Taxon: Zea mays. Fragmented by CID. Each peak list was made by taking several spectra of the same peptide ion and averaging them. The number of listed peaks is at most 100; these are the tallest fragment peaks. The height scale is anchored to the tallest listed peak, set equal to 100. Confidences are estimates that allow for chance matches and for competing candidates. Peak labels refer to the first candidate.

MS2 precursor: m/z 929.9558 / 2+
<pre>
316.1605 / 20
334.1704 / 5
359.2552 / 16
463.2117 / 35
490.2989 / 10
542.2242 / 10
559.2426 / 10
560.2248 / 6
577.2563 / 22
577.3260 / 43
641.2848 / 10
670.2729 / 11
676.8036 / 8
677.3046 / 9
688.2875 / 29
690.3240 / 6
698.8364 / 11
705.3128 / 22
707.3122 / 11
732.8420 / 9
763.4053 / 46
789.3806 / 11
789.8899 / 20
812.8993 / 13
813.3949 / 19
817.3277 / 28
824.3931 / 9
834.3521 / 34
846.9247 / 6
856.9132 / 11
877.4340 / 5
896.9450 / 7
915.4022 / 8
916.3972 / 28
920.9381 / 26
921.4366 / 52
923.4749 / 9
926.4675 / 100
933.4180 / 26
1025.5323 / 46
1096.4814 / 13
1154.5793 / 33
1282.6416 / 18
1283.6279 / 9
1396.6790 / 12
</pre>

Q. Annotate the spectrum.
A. 926.4675 (y7), 921.4366 (parent-NH3++), 1025.5323 (y8), 763.4053 (y6), 577.3260 (y5), 463.2117 (b4), 834.3521 (b7), 1154.5793 (y9), 688.2875 (b6-NH3), 916.3972 (b8-NH3), 817.3277 (b7-NH3), 920.9381 (parent-H2O++), 933.4180 (b8), 577.2563 (b5), 705.3128 (b6), 316.1605 (b3-H2O), 813.3949 (y13++ isotope), 1282.6416 (y10), 359.2552 (y3), 1096.4814 (b9), 812.8993 (y13++), 1396.6790 (y11), 698.8364 (y11++), 559.2426 (b5-H2O), 490.2989 (y4), 1283.6279 (y10 isotope), 915.4022 (b8-H2O), 560.2248 (b5-NH3), 690.3240 (y11-NH3++), 334.1704 (b3)

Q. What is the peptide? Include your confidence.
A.
1. FSVENQEVYWSMVLK	secure

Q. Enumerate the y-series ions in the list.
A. y3, y4, y5, y6, y7, y8, y9, y10, y11 and y13.

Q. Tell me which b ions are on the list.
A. b3, b4, b5, b6, b7, b8 and b9.

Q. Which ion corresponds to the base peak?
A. The peak at m/z 926.4675 comes from y7, that is, the last 7 residues (YWSMVLK), charge 1+.

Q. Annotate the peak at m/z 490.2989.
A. m/z 490.2989 is labelled y4, which refers to the last 4 residues (MVLK), charge 1+.